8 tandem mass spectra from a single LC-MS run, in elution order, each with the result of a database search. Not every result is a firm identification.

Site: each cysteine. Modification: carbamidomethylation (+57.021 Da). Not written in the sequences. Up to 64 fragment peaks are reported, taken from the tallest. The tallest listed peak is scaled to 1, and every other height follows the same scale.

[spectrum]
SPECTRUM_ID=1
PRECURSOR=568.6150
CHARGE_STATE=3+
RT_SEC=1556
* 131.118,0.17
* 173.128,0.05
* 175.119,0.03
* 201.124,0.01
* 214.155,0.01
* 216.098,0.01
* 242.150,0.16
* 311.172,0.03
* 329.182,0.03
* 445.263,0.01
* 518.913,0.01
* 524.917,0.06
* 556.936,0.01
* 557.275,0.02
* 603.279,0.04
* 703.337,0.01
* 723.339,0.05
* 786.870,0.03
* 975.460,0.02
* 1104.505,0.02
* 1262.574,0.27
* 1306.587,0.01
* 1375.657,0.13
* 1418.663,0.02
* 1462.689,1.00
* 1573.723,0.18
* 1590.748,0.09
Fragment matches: -
Peptide candidates: none found

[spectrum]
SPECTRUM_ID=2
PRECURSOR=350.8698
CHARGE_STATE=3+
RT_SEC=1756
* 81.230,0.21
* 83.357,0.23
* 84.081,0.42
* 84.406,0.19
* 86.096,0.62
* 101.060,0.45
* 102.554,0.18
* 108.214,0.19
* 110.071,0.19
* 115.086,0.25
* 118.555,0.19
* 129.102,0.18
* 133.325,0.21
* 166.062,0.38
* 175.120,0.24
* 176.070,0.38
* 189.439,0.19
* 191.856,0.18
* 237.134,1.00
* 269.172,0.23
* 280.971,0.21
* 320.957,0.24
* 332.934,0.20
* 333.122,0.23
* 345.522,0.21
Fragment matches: -
Peptide candidates: unidentified

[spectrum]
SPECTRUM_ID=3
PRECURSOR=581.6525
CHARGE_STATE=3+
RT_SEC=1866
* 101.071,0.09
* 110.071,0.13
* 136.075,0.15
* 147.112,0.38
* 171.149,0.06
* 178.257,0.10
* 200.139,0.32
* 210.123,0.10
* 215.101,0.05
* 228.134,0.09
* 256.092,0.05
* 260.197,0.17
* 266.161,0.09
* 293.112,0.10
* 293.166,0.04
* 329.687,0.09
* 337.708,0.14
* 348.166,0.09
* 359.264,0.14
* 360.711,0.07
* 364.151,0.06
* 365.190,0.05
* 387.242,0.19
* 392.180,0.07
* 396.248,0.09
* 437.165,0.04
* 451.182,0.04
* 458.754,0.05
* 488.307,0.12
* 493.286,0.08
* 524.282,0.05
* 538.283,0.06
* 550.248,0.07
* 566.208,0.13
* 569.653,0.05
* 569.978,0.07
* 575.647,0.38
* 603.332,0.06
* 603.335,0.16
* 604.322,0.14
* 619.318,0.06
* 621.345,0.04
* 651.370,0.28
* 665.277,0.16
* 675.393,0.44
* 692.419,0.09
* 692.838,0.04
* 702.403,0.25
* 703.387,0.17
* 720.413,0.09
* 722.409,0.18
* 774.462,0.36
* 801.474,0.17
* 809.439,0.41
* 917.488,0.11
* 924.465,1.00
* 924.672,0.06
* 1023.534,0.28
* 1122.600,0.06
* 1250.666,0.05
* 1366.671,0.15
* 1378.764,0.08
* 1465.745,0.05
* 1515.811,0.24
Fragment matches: y1 +K = 147.112, y2 +I = 260.197, y3 +V = 359.264, y4 +E = 488.307, y5 +Y = 651.370, y6 +A = 722.409, y7 +S = 809.439, y8 +D = 924.465, y9 +V = 1023.534, y10 +V = 1122.600, y11 +Q = 1250.666, y12 +K = 1378.764, y13 +H = 1515.811, b2 +QV = 228.134, b3 +H = 365.190, b4 +K = 493.286, b5 +Q = 621.345, b6 +V = 720.413, b6^2+ = 360.711, b12^2+ = 692.838, b2-H2O = 210.123, b3-NH3 = 348.166, b5-H2O = 603.335, b5-NH3 = 604.322, b6-H2O = 702.403, b6-NH3 = 703.387, b7-H2O = 801.474, b8-NH3 = 917.488, b8-H2O^2+ = 458.754, b10-NH3^2+ = 538.283, b11-H2O^2+ = 619.318, b12-H2O = 1366.671, b13-H2O = 1465.745, a1 = 101.071, a2 = 200.139, a6 = 692.419, precursor-H2O^3+ = 575.647, int. VD = 215.101, int. HK = 266.161, int. YE = 293.112, int. AYE = 364.151, int. YEV = 392.180, int. DSAY = 437.165, int. SAYE = 451.182, imm H = 110.071, imm Y = 136.075
Peptide candidates:
  QVHKQVVDSAYEVIK	very strong, 99%
Monoisotopic mass: 1741.9363 Da | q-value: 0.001 | Order not fixed by the main ion series: Q1-V2

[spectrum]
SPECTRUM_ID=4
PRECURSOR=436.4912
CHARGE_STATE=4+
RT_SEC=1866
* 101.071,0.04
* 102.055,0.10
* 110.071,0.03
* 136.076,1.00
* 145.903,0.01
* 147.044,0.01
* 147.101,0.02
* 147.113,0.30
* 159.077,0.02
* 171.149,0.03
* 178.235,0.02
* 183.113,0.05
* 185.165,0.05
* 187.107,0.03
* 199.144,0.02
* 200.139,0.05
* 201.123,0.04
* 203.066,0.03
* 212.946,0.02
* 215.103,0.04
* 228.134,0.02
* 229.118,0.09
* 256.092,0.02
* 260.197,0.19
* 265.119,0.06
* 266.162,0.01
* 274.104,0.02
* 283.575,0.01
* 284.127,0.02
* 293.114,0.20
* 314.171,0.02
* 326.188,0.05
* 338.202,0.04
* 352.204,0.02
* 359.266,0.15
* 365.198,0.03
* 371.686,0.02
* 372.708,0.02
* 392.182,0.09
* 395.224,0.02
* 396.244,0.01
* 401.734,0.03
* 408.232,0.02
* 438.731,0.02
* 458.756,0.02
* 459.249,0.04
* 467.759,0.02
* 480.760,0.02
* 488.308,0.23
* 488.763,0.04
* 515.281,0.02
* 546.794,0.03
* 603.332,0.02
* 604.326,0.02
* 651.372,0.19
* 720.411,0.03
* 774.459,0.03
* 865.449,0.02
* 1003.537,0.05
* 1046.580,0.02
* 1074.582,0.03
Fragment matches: y1 +K = 147.113, y2 +I = 260.197, y3 +V = 359.266, y4 +E = 488.308, y5 +Y = 651.372, y5^2+ = 326.188, b2 +QV = 228.134, b3 +H = 365.198, b6 +KQV = 720.411, b8^2+ +VD = 467.759, b10^2+ +SA = 546.794, b5-H2O = 603.332, b5-NH3 = 604.326, b7-NH3^2+ = 401.734, b8-H2O^2+ = 458.756, b8-NH3^2+ = 459.249, b9-H2O = 1003.537, b10-H2O = 1074.582, a1 = 101.071, a2 = 200.139, int. SA = 159.077, int. VV-CO = 171.149, int. VD-CO = 187.107, int. VV = 199.144, int. EV-CO = 201.123, int. DS = 203.066, int. VD = 215.103, int. EV = 229.118, int. DSA-H2O = 256.092, int. YE-CO = 265.119, int. HK = 266.162, int. DSA = 274.104, int. YE = 293.114, int. VVD = 314.171, int. YEV = 392.182, imm E = 102.055, imm H = 110.071, imm Y = 136.076
Peptide candidates:
  QVHKQVVDSAYEVIK	very strong, 99%
Monoisotopic mass: 1741.9363 Da | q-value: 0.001 | Order not fixed by the main ion series: Q1-V2, K4-V6, V7-D8, S9-A10

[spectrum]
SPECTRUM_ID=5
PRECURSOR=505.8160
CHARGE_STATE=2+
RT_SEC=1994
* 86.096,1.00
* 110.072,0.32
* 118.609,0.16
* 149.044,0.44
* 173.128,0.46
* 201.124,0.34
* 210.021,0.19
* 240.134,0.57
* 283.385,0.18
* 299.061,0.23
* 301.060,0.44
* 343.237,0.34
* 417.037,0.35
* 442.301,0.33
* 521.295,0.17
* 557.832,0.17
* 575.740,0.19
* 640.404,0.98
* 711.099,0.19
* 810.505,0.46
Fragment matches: y4 = 442.301, y6 +PT = 640.404, y8 +GI = 810.505, b2 +VT = 201.124, b3-H2O = 240.134, a2 = 173.128, imm L/I = 86.096
Peptide candidates:
  VTGIPTPVVK	moderate, 75%

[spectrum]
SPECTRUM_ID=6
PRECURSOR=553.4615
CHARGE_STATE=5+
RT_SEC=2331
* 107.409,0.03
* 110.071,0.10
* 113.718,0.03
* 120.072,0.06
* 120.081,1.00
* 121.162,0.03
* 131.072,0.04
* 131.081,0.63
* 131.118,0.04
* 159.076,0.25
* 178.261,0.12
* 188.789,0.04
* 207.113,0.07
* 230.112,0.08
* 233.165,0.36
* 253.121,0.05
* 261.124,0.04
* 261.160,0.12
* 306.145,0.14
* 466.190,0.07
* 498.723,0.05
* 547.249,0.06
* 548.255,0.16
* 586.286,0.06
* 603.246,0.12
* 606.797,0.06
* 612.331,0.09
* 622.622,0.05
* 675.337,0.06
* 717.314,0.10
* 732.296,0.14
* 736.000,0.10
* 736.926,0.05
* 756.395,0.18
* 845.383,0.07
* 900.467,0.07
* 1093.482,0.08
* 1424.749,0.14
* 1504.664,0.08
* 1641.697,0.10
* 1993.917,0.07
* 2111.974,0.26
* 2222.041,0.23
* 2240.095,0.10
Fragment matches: -
Peptide candidates: not identified

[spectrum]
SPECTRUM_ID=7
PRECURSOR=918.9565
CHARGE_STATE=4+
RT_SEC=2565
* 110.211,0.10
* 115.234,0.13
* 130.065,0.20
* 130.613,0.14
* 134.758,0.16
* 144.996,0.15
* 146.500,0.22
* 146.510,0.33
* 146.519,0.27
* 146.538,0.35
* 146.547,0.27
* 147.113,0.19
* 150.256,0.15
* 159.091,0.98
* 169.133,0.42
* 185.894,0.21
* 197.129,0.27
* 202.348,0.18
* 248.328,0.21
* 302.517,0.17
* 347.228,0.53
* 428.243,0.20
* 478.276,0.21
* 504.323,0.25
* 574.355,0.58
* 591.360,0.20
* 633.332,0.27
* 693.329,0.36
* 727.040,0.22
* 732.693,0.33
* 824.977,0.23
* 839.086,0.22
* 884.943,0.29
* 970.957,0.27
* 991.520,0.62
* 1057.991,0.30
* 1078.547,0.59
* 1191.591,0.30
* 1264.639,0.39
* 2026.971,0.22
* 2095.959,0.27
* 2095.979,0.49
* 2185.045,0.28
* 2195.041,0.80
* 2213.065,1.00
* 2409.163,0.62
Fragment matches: y1 +K = 147.113, y3 +SL = 347.228, y6 +AGV = 574.355, y10 = 991.520, y11 +S = 1078.547, y12 +W = 1264.639, b5 = 478.276, b6 +L = 591.360, b19 = 2026.971, b21 +SV = 2213.065, b23 +PV = 2409.163, b20-H2O = 2095.979, b21-H2O = 2195.041, a21 = 2185.045, int. VP-CO = 169.133, int. VP = 197.129, imm W = 159.091
Peptide candidates:
  LGVHALSCHGWILGEHGDSSVPVWSGM[+15.9949]NVAGVSLK	strong, 90%
Monoisotopic mass: 3671.7977 Da | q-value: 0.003 | Order not fixed by the main ion series: L1-A5, S7-S19, S20-V21, P22-V23, G26-V29, A30-V32, S33-L34

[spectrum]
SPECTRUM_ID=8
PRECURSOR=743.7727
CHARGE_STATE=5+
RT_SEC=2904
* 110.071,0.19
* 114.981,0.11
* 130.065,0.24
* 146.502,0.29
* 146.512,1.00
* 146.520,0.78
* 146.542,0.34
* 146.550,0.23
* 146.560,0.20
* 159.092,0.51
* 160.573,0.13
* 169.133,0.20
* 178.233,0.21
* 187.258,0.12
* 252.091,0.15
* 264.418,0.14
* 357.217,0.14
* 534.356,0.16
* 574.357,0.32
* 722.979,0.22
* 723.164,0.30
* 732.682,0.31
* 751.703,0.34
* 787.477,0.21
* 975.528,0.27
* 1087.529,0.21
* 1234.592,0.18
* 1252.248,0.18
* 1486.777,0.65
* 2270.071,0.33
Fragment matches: -
Peptide candidates: none found

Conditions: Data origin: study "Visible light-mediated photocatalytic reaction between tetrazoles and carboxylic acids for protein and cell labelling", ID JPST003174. Proteolysis was carried out with trypsin. Spectra were acquired by HCD fragmentation.